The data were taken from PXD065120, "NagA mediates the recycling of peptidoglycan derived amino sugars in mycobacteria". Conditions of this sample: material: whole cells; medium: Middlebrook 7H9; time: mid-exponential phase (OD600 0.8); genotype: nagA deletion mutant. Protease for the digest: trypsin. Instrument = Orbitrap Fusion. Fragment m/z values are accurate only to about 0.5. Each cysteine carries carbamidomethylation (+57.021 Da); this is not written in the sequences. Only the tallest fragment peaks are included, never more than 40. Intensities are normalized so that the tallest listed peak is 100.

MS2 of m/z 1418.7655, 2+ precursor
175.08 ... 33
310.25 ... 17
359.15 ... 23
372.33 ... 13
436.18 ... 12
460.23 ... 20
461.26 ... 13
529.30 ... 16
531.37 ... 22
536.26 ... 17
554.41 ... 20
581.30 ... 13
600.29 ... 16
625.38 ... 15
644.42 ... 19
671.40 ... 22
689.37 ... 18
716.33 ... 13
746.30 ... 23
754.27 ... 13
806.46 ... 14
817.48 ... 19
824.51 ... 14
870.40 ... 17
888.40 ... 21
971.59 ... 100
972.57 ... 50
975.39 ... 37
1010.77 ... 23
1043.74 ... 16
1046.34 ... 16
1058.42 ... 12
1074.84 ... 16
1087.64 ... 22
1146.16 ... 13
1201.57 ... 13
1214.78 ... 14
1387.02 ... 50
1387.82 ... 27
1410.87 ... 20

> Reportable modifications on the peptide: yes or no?
Yes. The peptide carries the following: oxidation on M1.

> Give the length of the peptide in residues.
Number of residues: 29.

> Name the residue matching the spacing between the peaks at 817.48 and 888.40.
That is a gap of 70.92, so it matches alanine (A) (residue mass 71.04).

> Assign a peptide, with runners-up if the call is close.
M(+15.99)LGTQAAGAAPLVTGAPVKDPETIATAIR
Est. probability: 0.99
Alternatives: n/a

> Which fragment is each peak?
y1 +R	175.08
y3 +AI	359.15
y4 +T	460.23
y5 +A	531.37
y6 +I	644.42
y9 +PET	971.59
y11 +KD	1214.78
y13 +PV	1410.87
y19 2+	975.39
y20 2+ +A	1010.77
y21 2+ +A	1046.34
y22 2+ +G	1074.84
b7	689.37
b8 +G	746.30
b9 +A	817.48
b10 +A	888.40
b5-H2O	529.30
b6-H2O	600.29
b7-H2O	671.40
b10-H2O	870.40
y9 13C	972.57

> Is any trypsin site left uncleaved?
n = 1; after K19.

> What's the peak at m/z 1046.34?
Assignment for m/z 1046.34: y21 2+, i.e. the last 21 residues (AAPLVTGAPVKDPETIATAIR), charge 2+.

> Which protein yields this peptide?
Threonine synthase (thrC, A0R220), residues 223 to 251.

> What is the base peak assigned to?
The peak at m/z 971.59 is y9: the last 9 residues (PETIATAIR), charge 1+.